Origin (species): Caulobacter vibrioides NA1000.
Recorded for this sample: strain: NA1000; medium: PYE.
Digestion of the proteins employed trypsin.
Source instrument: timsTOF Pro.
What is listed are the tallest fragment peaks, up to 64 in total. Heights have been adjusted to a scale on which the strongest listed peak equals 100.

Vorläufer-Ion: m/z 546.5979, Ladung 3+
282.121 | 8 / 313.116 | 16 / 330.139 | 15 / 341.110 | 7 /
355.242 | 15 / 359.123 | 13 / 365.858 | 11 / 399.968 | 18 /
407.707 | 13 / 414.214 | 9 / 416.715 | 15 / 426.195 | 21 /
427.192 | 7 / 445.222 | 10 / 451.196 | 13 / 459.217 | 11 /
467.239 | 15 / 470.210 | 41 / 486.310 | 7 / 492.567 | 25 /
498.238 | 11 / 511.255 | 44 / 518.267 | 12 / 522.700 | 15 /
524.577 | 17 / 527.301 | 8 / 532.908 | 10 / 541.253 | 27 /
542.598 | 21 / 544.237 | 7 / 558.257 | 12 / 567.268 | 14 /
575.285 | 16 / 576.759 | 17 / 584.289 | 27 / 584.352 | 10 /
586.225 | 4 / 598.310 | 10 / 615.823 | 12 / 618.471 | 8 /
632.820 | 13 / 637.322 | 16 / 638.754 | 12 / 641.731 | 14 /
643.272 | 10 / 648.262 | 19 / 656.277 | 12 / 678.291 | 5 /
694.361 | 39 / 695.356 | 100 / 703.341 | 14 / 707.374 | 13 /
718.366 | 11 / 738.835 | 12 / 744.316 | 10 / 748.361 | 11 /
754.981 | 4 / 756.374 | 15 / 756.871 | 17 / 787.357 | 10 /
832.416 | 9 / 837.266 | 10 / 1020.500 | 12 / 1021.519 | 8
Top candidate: GADNLFSTHPATHNR (confidence 90%)
Modifications: none
Formula: C69H104N24O23
Monoisotopic mass: 1636.7706 Da
Share of listed intensity explained: 23%
Bond coverage: 6 of 14
Organism: Caulobacter vibrioides
Observed mass: 1636.772 Da
Assigned peaks: {"y(5)": 598.310, "y(6)": 695.356, "y(7)": 832.416, "y(7)++": 416.715, "y(8)++": 467.239, "y(9)": 1020.500, "y(10)++": 584.289, "y(7)-H2O++": 407.707, "y(10)-H2O++": 575.285, "b(4)-NH3": 341.110}